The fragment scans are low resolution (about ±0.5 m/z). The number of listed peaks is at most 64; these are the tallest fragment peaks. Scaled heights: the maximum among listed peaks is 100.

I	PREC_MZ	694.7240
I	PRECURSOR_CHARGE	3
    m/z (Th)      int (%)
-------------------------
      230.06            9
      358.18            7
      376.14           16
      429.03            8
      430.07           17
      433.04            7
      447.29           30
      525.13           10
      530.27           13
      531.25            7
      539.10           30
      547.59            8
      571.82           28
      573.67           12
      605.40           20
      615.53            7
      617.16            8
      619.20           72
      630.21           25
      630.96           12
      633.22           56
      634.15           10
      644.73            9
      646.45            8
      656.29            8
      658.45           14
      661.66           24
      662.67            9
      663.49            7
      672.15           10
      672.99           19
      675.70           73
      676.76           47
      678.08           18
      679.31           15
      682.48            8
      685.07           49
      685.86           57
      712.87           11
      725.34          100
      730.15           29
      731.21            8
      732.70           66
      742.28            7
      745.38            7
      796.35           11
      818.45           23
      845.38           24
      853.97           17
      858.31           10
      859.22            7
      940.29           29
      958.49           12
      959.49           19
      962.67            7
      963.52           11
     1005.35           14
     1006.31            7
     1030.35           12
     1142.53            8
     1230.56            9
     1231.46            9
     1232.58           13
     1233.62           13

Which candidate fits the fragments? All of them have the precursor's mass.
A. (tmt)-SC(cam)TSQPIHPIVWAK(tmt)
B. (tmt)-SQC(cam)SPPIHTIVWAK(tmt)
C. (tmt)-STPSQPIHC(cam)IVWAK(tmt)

(tmt)-STPSQPIHC(cam)IVWAK(tmt), choice C. Ion types: b and y; matched: 10 for A, 11 for B and 17 for C.

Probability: 0.99
Ions assigned:
  376.14 y1
  447.29 y2
  633.22 y3
  845.38 y5
  1005.35 y6
  1142.53 y7
  571.82 y7^2
  730.15 b5
  940.29 b7
  539.10 b8^2
  619.20 b9^2
  675.70 b10^2
  725.34 b11^2
  818.45 b12^2
  853.97 b13^2
  358.18 y1-18
  430.07 y2-17
  530.27 b8-18^2
  634.15 y3 iso1
  731.21 b5 iso1
  1006.31 y6 iso1